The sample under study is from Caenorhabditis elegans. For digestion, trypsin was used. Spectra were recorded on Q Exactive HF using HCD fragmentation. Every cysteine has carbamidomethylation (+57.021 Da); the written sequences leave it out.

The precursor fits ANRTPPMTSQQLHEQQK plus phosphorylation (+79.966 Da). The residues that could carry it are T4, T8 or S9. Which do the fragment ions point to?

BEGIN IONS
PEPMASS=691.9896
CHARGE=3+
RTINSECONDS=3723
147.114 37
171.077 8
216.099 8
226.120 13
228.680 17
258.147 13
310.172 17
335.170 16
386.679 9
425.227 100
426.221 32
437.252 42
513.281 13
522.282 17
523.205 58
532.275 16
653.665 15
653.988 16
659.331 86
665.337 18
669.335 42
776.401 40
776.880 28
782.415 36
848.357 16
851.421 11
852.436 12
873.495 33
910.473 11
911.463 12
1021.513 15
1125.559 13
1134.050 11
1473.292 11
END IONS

On the basis of b4 at 523.205 and b7 at 848.357, the site that fits is T4, not T8. T4 fits b4 at 523.205, b7 at 848.357 and y9 at 1125.559; the alternative, S9, fails to. Result: site T4, ANRT(ph)PPMTSQQLHEQQK.

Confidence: 99%
Peak identities:
425.227 b4-H3PO4
659.331 precursor-H3PO4+++
523.205 b4
669.335 y5
147.114 y1
782.415 y6
426.221 b8-H3PO4++
310.172 b6-H3PO4++
522.282 b5-H3PO4
532.275 y4
335.170 y5++
848.357 b7
1021.513 y8-NH3
1125.559 y9
258.147 y2-NH3
910.473 y7
851.421 b8-H3PO4
216.099 internal SQ